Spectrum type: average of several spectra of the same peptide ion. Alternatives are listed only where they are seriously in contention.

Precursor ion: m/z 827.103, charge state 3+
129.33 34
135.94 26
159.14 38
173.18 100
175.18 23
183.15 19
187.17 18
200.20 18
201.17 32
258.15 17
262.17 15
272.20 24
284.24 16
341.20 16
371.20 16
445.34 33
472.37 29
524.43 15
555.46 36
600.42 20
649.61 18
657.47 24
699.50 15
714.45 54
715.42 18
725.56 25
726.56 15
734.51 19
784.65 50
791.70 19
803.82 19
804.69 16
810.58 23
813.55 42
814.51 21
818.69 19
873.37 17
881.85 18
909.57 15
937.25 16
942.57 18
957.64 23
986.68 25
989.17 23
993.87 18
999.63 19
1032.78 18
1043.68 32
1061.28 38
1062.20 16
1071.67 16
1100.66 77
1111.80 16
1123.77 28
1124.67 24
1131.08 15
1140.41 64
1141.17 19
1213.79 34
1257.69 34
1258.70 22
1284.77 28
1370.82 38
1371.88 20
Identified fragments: y4 = 445.34 | y6 +PD = 657.47 | y7 +G = 714.45 | y8 +V = 813.55 | y9 +E = 942.57 | y10 +E = 1071.67 | y11 +W = 1257.69 | y12 +I = 1370.82 | y18(2+) = 989.17 | y19(2+) +S = 1032.78 | y20(2+) +G = 1061.28 | y21(2+) +T = 1111.80 | y22(2+) +G = 1140.41 | b2 +SL = 201.17 | b3 +G = 258.15 | b12(2+) = 555.46 | b2-18 = 183.15 | b4-18 = 341.20 | a2 = 173.18 | W immonium = 159.14 | y7 iso1 = 715.42 | y8 iso1 = 814.51 | y11 iso1 = 1258.70 | y12 iso1 = 1371.88
Matches: {"SLGTGSGSLIHVIWEEVGPDAARK": "confident, 99%"}
Formula: C109H175N31O35; Calculated mass: 2478.2867 Da; Share of listed intensity explained: 45%; Bonds covered: 13 of 23

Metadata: The sample is from Zea mays. Method used for fragmentation: HCD. Fragment m/z values are accurate only to about 0.5.